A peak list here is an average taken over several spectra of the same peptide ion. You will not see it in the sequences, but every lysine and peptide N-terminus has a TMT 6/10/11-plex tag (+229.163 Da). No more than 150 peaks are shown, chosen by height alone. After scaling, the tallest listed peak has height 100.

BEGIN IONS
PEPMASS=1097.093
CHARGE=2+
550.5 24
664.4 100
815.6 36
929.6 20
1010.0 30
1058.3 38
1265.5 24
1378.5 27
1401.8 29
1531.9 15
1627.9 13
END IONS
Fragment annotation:
mz,ion
815.6,y5
664.4,b4
1265.5,b9
1378.5,b10 +L
1627.9,y12-NH3
Suggested sequence: FGDDEFGHMLVNILK
How sure: about even

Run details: The material is from Zea mays. Fragmentation was done with CID. Fragment m/z values are accurate only to about 0.5.